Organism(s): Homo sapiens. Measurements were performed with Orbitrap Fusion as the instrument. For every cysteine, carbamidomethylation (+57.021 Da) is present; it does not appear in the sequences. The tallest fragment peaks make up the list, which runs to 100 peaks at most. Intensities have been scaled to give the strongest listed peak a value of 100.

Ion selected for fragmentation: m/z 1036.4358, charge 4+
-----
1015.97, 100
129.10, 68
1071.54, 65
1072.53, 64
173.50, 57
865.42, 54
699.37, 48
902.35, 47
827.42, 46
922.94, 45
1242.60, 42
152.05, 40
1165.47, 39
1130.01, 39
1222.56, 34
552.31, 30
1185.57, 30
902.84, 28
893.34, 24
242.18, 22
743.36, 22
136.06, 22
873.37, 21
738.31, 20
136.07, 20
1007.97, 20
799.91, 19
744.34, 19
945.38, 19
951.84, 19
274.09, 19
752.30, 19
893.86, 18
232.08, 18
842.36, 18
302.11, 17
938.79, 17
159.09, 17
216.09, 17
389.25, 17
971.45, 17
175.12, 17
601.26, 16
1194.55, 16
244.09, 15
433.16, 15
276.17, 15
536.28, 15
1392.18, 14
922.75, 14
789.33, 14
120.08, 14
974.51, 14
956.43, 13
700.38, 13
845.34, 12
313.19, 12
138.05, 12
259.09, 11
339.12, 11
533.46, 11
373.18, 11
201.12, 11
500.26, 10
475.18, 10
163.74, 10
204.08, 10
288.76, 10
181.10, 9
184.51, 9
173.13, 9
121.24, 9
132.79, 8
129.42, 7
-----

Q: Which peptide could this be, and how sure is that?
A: LKEEEDEYET(ph)S(ph)GEGQDIWDMLDKGNPFQFYLTR (0.85) or LKEEEDEY(ph)ETS(ph)GEGQDIWDMLDKGNPFQFYLTR (0.05)
The peaks do not settle the modification site.

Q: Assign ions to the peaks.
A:
y1 +R 175.12
y2 +T 276.17
y3 +L 389.25
y4 +Y 552.31
y5 +F 699.37
y6 +Q 827.42
y7 +F 974.51
y8 +P 1071.54
y8++ 536.28
y9 +N 1185.57
y10 +G 1242.60
y12++ +DK 743.36
y13++ +L 799.91
y14++ +M 865.42
y15++ +D 922.94
y16++ +W 1015.97
y17++ +I 1072.53
y18++ +D 1130.01
y20++ +GQ 1222.56
b2 +LK 242.18
b4 +EE 500.26
b6 +ED 744.34
b7 +E 873.37
b9 +YE 1165.47
b15-H3PO4++ 893.86
int. QD 244.09
int. EE 259.09
int. WD 302.11
int. PFQ 373.18
int. DMLD 475.18
immonium F 120.08
immonium Y 136.07
immonium W 159.09
y5 iso1 700.38

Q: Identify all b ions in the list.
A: b2, b4, b6, b7 and b9.

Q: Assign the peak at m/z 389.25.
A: That's y3 at m/z 389.25, in other words the last 3 residues (LTR), charge 1+.